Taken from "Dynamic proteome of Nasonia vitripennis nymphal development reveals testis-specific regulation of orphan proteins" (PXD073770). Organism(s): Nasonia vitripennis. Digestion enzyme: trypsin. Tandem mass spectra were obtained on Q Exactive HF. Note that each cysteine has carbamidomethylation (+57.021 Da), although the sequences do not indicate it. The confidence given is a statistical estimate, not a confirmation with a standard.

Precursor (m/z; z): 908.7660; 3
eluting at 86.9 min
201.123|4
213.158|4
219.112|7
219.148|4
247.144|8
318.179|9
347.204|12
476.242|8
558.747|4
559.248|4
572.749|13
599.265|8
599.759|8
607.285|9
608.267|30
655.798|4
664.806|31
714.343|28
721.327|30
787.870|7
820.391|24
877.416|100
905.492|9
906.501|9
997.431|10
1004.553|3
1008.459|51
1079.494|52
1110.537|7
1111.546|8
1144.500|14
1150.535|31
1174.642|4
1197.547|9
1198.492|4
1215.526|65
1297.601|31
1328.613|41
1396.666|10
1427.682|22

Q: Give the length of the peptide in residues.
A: A total of 25 residues.

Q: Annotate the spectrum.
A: 213.158 is internal VL | 219.112 is internal FA | 219.148 is internal VF-CO | 247.144 is internal VF | 318.179 is internal VFA | 347.204 is y3+ | 476.242 is y4+ | 572.749 is b10++ | 599.265 is b11-H2O++ | 599.759 is b11-NH3++ | 607.285 is y5+ | 608.267 is b11++ | 655.798 is b12-H2O++ | 664.806 is b12++ | 714.343 is b13++ | 721.327 is y6+ | 787.870 is b14++ | 820.391 is y7+ | 877.416 is y8+ | 997.431 is b9+ | 1008.459 is y9+ | 1079.494 is y10+ | 1144.500 is b10+ | 1150.535 is y11+ | 1198.492 is b11-NH3+ | 1215.526 is b11+ | 1297.601 is y12+ | 1328.613 is b12+ | 1396.666 is y13+ | 1427.682 is b13+

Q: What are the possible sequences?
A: SVLDSHEDNFAIVFAAMGVNMETAR
Confidence in the match: 99%

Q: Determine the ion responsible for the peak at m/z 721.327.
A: The signal at m/z 721.327 is annotated y6+: the last 6 residues (NMETAR), charge 1+.

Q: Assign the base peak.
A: At m/z 877.416 the ion is y8+, which denotes the last 8 residues (GVNMETAR), charge 1+.